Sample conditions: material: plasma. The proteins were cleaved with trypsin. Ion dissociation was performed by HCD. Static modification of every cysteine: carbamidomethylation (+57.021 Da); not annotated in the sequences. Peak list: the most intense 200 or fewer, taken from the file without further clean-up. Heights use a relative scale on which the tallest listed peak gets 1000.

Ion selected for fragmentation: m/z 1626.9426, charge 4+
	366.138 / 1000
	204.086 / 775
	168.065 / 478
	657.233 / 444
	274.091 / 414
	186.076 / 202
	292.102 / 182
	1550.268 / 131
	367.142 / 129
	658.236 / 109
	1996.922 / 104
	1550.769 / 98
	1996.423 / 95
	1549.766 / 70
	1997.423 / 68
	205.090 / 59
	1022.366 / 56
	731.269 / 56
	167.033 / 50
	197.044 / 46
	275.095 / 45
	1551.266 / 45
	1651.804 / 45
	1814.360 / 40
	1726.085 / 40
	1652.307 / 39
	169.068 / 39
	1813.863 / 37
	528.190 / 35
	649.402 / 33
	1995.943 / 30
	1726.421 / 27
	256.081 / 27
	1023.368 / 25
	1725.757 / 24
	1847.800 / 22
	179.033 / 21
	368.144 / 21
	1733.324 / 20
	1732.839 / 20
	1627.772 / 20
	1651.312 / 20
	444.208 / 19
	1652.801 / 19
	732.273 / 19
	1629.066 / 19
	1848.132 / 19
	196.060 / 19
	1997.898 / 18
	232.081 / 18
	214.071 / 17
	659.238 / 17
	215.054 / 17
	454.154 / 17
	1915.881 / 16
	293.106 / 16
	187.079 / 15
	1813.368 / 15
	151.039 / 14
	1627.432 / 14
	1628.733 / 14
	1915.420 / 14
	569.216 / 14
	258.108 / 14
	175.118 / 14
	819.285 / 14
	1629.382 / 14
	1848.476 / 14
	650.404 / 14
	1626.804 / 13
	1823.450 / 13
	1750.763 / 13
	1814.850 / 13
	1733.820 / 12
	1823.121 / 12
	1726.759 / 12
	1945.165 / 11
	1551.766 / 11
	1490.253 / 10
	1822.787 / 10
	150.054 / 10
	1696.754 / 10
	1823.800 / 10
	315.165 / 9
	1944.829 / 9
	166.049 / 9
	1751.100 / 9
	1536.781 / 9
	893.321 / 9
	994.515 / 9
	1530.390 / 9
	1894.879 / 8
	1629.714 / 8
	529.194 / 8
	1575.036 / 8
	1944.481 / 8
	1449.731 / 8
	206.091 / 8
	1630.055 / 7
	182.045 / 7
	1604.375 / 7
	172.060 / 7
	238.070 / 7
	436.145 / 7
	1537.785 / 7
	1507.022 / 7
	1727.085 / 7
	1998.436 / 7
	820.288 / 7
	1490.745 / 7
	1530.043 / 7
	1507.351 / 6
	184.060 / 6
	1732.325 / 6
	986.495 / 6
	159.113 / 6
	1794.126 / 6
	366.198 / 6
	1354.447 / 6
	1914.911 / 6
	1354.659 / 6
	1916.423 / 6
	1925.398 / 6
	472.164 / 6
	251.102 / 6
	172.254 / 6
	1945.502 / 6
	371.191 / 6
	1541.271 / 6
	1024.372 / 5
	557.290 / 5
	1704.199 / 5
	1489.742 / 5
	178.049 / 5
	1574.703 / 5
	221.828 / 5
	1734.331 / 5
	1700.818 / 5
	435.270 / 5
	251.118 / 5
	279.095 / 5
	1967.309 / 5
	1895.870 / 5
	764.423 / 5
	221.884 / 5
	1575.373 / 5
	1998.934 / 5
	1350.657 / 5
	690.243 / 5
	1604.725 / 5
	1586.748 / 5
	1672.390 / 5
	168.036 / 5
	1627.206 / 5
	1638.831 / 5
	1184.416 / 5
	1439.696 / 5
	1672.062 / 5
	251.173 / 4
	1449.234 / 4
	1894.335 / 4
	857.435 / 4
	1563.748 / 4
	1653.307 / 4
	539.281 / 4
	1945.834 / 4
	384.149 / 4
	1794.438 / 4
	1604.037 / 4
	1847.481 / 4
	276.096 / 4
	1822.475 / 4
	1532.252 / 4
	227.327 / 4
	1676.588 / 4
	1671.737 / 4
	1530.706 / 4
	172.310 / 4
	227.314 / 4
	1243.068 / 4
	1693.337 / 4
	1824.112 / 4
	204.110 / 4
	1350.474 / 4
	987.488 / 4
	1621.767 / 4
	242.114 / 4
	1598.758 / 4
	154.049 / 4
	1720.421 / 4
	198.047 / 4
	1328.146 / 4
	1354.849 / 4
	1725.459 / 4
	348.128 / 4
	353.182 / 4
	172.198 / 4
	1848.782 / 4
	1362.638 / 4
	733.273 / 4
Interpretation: not identified
Precursor neutral mass: 6503.741 Da